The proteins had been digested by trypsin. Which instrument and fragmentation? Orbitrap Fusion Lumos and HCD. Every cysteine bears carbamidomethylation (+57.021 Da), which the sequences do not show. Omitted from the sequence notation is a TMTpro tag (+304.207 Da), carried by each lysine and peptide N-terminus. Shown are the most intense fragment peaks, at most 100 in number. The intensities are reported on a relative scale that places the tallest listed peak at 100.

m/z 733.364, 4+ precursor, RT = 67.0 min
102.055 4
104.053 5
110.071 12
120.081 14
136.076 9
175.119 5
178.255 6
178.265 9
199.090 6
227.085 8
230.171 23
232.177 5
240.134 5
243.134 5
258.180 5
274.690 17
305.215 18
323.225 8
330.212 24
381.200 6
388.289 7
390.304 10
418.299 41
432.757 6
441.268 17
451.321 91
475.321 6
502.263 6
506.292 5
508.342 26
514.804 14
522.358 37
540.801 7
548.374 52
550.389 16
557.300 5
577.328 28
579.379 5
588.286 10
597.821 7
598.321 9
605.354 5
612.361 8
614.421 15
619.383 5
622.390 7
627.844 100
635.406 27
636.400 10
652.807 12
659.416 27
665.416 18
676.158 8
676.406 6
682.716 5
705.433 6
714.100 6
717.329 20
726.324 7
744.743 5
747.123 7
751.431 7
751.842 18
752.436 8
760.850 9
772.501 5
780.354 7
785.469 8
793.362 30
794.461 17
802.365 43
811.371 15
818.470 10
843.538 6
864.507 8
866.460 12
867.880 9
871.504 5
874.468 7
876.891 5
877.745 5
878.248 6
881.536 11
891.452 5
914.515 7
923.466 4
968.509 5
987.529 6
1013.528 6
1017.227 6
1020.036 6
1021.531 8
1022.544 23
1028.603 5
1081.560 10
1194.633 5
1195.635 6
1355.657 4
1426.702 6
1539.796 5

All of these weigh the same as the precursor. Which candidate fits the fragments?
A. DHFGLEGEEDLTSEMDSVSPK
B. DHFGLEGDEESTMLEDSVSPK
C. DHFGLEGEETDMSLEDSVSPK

B fits best.

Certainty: 99%
Annotated peaks:
y_1	451.321
y_2	548.374
y_2^2+	274.690
y_3	635.406
b_2	557.300
b_4^2+	381.200
b_5	874.468
b_6^2+	502.263
b_8^2+	588.286
b_9^2+	652.807
b_10^2+	717.329
b_11^2+	760.850
b_12^2+	811.371
b_13^2+	876.891
b_11-H2O^2+	751.842
b_12-H2O^2+	802.365
b_13-H2O^2+	867.880
imm E	102.055
imm M	104.053
imm H	110.071
imm F	120.081
cleaved tag	305.215